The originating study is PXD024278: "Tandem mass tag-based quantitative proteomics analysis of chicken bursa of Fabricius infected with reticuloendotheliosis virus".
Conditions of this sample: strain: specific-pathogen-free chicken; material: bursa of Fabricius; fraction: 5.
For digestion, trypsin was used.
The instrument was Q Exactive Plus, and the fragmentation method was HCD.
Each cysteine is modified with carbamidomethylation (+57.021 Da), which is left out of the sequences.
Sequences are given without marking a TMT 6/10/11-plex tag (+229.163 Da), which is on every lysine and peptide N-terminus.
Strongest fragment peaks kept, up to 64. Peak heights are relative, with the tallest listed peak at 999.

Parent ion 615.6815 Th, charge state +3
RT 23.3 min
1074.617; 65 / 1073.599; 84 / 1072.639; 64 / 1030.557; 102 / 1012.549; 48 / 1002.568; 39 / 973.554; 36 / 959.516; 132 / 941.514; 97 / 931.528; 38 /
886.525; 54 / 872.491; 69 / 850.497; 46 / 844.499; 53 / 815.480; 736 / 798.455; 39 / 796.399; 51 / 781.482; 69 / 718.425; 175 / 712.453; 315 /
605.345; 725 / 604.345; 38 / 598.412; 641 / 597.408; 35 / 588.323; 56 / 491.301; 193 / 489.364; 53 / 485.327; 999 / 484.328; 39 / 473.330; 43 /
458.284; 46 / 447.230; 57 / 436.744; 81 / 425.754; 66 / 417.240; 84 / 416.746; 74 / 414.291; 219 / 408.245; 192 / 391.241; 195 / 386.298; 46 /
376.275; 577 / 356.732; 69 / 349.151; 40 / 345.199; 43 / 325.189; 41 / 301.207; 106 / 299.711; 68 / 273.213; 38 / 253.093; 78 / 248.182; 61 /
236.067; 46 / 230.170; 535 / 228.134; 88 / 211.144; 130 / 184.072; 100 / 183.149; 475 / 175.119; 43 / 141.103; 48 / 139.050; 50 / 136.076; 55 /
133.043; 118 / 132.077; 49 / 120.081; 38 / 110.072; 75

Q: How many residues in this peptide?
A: 13 residues long.

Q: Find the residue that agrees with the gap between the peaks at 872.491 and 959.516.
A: For a gap of 87.025, the match is serine (S), with residue mass 87.032.

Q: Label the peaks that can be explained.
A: y1 (376.275), y2 (491.301), y3 (605.345), y4 (718.425), y5 (815.480), y5(2+) (408.245), y6 (886.525), y7 (973.554), b1 (301.207), b2 (414.291), b3 (485.327), b4 (598.412), b5 (712.453), b6 (872.491), b7 (959.516), b8 (1030.557), y3-NH3 (588.323), y5-NH3 (798.455), b7-H2O (941.514), b8-H2O (1012.549), a1 (273.213), a2 (386.298), a7 (931.528), int PI-CO (183.149), int PI (211.144), int LN (228.134), int PIN (325.189), immonium C(cam) (133.043), whole tag (230.170)

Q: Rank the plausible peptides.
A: ALALNCSAPINDK
ID confidence: very high, 99%